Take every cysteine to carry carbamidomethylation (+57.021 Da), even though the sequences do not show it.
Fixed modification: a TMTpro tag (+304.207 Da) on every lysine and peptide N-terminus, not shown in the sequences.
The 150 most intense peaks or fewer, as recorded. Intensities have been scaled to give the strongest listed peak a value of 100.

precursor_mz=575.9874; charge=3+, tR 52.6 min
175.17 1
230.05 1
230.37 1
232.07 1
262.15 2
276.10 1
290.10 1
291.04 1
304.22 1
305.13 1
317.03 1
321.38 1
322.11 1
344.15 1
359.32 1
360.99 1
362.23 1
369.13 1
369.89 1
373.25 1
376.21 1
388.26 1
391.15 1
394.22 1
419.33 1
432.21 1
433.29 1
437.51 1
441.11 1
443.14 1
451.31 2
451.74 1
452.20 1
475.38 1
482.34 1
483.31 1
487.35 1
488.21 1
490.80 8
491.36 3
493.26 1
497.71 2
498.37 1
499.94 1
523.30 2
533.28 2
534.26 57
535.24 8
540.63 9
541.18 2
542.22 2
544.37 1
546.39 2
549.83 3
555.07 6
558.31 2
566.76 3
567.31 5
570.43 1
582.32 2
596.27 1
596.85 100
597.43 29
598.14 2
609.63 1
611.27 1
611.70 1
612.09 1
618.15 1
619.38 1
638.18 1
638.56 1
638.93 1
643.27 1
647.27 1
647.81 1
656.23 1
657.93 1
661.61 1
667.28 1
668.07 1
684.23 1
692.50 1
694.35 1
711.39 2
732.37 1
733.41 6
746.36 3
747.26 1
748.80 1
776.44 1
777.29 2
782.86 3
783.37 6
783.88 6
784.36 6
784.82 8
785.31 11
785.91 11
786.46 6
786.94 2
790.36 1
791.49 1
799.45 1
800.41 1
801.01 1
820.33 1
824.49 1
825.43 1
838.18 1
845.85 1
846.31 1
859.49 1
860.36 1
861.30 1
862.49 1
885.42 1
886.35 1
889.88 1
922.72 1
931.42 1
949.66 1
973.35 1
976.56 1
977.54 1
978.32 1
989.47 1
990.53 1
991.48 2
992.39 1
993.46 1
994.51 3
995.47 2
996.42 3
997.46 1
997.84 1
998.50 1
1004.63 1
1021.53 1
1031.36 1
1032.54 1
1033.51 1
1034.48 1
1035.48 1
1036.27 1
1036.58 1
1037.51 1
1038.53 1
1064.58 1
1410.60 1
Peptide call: NDPDRLEMK
Estimated confidence: 0.98
Modifications: only the fixed ones
Formula: C61[13C]14H126N16[15N]4O23S
Mass error: +1.6 ppm
Intensity explained: 46%
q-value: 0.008
From protein: Large ribosomal subunit protein bL33 (rpmG, A0A291QE50)
Annotation: 451.31 = y1, 490.80 = y5²⁺, 534.26 = b2, 535.24 = b2 13C, 582.32 = y2, 596.85 = y7²⁺, 746.36 = b4, 747.26 = b4 13C

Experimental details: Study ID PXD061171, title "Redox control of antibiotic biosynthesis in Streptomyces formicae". Taxonomy: Streptomyces formicae. The sample: material: whole-cell biomass; medium: SFM agar; time: 5 days growth. Digest: trypsin. Spectra were recorded on Orbitrap Eclipse using CID fragmentation. Expect fragment mass errors of up to 0.5 m/z.